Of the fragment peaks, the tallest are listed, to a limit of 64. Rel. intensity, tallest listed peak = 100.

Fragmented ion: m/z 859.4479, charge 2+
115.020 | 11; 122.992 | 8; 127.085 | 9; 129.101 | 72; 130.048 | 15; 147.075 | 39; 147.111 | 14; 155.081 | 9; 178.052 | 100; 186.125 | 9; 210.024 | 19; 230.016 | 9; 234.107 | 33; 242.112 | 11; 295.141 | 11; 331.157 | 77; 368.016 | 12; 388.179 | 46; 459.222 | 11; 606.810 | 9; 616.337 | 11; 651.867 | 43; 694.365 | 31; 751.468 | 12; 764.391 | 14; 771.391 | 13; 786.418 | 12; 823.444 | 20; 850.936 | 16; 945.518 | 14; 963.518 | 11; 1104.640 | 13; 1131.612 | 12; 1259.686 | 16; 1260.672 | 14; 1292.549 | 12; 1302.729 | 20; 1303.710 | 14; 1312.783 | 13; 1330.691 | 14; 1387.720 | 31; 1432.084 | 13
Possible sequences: {"KAAPRPSAPSPAQAGPSQ": "90%"}
Mods: none
Chemical formula: C73H120N24O24
Calculated mass: 1716.8907 Da
Error: -5.5 ppm
Share of listed intensity explained: 46%
Bond coverage: 7 of 17
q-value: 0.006
Protein: Translation initiation factor IF-2 (infB, Q8CJQ8)
Residues: 68-85
Organism: Streptomyces coelicolor
Measured neutral mass: 1716.881 Da
Stretches of unproven order: K1-S10, P11-A12
What each peak is:
147.08  y_1
234.11  y_2
331.16  y_3
388.18  y_4
459.22  y_5
963.52  b_10
1131.61  b_12
1259.69  b_13
1330.69  b_14
1387.72  b_15
694.37  b_15++
786.42  b_17++
130.05  y_1-NH3
945.52  b_10-H2O
850.94  prec-NH3++
127.09  GP-CO internal
155.08  GP internal
242.11  GPS internal

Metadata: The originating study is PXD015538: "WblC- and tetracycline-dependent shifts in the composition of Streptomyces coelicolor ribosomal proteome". Source organism: Streptomyces coelicolor A3(2). The study tests whether the antibiotic-responsive transcription factor WblC (WhiB7) changes the protein composition of ribosomes during tetracycline stress in Streptomyces coelicolor. 70S ribosome fractions from untreated wild type, tetracycline-treated wild type and tetracycline-treated ΔwblC cells were compared by label-free quantitative proteomics. Experimental condition: strain: A3(2); material: 70S ribosome fraction; genotype: wild type; treatment: untreated. Proteolysis: trypsin. Instrument used: Q Exactive. Fragmentation used: HCD.